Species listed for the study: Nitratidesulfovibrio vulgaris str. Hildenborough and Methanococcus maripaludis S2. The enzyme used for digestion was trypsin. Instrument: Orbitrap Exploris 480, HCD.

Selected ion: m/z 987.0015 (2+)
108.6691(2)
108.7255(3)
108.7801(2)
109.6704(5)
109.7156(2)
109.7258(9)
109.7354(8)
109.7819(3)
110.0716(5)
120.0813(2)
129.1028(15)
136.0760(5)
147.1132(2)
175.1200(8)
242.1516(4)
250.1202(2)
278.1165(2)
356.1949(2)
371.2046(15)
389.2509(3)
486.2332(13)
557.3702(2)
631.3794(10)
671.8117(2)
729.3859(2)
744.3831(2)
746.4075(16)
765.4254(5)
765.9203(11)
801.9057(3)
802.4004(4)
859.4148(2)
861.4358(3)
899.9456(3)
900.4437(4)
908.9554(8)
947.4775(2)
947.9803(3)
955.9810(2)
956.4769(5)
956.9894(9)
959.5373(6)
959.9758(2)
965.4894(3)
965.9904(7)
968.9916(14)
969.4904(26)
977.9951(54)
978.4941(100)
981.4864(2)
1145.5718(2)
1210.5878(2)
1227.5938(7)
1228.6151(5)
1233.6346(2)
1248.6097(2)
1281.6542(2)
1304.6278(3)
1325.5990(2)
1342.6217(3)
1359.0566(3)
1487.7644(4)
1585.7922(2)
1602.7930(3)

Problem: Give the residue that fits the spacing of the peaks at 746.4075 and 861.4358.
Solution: They sit 115.0283 apart, and that matches aspartate (D) (residue mass 115.0269).

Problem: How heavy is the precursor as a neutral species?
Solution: Result 1971.988 Da; calc: (m/z − 1.00728) × 2.

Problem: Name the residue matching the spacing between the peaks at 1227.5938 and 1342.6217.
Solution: It works out to 115.0279, which fits aspartate (D) (residue mass 115.0269).

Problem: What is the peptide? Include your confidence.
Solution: VRDDWQGVRDDLETLR [99%]

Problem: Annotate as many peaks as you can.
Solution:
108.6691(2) ?
108.7255(3) ?
108.7801(2) ?
109.6704(5) ?
109.7156(2) ?
109.7258(9) ?
109.7354(8) ?
109.7819(3) ?
110.0716(5) ?
120.0813(2) ?
129.1028(15) ?
136.0760(5) ?
147.1132(2) ?
175.1200(8) y1
242.1516(4) ?
250.1202(2) ?
278.1165(2) ?
356.1949(2) ?
371.2046(15) b3
389.2509(3) y3
486.2332(13) b4
557.3702(2) ?
631.3794(10) y5
671.8117(2) b11^2
729.3859(2) y6-17
744.3831(2) y12^2
746.4075(16) y6
765.4254(5) ?
765.9203(11) ?
801.9057(3) y13^2
802.4004(4) y13^2 13C
859.4148(2) y14^2
861.4358(3) y7
899.9456(3) b15^2
900.4437(4) b15^2 13C
908.9554(8) ?
947.4775(2) ?
947.9803(3) ?
955.9810(2) ?
956.4769(5) ?
956.9894(9) ?
959.5373(6) ?
959.9758(2) ?
965.4894(3) ?
965.9904(7) ?
968.9916(14) ?
969.4904(26) ?
977.9951(54) prec-18^2
978.4941(100) prec-17^2
981.4864(2) ?
1145.5718(2) ?
1210.5878(2) ?
1227.5938(7) b10
1228.6151(5) ?
1233.6346(2) ?
1248.6097(2) ?
1281.6542(2) ?
1304.6278(3) ?
1325.5990(2) b11-17
1342.6217(3) b11
1359.0566(3) ?
1487.7644(4) y12
1585.7922(2) ?
1602.7930(3) y13

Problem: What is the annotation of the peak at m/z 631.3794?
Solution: Peak m/z 631.3794 -> y5: the last 5 residues (LETLR), charge 1+.

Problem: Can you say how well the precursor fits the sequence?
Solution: Calc. m/z 986.9954, error +6.2 ppm.

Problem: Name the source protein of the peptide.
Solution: Peptidase, M16 family (DVU_0941, Q72DI8, Nitratidesulfovibrio vulgaris), residues 707 to 722.